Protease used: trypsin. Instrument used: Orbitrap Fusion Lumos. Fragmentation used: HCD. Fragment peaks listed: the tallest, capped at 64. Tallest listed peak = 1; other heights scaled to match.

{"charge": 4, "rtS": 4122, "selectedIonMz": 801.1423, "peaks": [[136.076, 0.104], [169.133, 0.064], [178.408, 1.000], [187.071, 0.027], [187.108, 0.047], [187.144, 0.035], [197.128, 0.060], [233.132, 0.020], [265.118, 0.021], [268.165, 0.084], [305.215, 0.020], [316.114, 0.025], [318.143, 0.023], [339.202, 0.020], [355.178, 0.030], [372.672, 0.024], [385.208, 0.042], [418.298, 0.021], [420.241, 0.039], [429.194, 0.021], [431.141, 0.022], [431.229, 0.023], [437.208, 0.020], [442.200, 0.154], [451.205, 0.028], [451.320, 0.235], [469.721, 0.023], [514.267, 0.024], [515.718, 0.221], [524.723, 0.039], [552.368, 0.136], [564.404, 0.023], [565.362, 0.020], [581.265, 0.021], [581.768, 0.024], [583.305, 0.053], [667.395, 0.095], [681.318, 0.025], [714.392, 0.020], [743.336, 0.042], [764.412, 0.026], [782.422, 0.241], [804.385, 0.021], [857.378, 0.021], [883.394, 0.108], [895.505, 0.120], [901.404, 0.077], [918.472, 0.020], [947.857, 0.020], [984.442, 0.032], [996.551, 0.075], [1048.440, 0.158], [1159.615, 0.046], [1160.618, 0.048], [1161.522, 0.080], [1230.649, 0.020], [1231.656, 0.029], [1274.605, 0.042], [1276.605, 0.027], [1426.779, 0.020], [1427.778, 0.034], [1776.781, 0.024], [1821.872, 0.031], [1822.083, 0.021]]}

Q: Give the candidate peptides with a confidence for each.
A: [TMTpro]-DYC[Carbamidomethyl]GTM[Oxidation]IIDGEEAPVAYTLDDTK[TMTpro] - secure, 99%

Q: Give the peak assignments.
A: [(451.320, "y1"), (552.368, "y2"), (667.395, "y3"), (782.422, "y4"), (895.505, "y5"), (996.551, "y6"), (1159.615, "y7"), (1230.649, "y8"), (1426.779, "y10"), (420.241, "b1"), (583.305, "b2"), (743.336, "b3"), (901.404, "b5"), (1048.440, "b6"), (1161.522, "b7"), (1274.605, "b8"), (764.412, "y4-H2O"), (883.394, "b5-H2O"), (984.442, "b6-CH4SO"), (268.165, "internal APV"), (316.114, "internal GEE"), (339.202, "internal APVA"), (431.141, "internal DGEE"), (431.229, "internal PVAY"), (136.076, "immonium Y"), (305.215, "tag ion"), (1160.618, "y7+i"), (1231.656, "y8+i"), (1427.778, "y10+i")]

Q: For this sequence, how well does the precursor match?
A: The calculated m/z equals 801.1420; accordingly, the error equals +0.3 ppm.